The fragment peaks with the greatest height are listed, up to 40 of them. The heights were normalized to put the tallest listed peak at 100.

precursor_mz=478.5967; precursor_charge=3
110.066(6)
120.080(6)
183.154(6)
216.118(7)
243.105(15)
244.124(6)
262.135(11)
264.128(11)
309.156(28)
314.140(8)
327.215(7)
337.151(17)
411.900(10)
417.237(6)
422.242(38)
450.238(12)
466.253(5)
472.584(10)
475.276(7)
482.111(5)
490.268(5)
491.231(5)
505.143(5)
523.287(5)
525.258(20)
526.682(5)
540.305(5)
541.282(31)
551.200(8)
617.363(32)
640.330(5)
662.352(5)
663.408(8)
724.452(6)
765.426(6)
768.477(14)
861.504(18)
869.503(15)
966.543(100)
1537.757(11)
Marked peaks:
mz,ion
243.105,y2 +HS
314.140,y3 +A
541.282,y5 +NL
640.330,y6 +V
869.503,y8 +TK
966.543,y9 +P
540.305,y10 2+ +L
617.363,y12 2+ +GP
411.900,y12 3+
262.135,y5-H2O 2+
475.276,y9-NH3 2+
337.151,b4-H2O
450.238,b5-H2O
472.584,prec-H2O 3+
Candidates, best first:
  EAGPLPTKVNLAHS [0.99]
PTMs: none | Monoisotopic mass: 1432.7674 Da | Explained intensity: 53% | Source protein: Transmembrane protein 59 (TMEM59, Q9BXS4)

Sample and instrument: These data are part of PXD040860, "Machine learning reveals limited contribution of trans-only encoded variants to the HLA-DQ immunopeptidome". Biological source: Homo sapiens. The sample: run type: fraction series; strain: IHW09052; material: HLA-homozygous B lymphoblastoid cells; medium: RPMI with 15% fetal bovine serum and sodium pyruvate; extract: HLA-DQ-bound peptides (SPVL3 antibody affinity eluate); fraction: RP-HPLC fraction 18. Measurement was carried out with no protease digestion. Source instrument: TripleTOF 5600.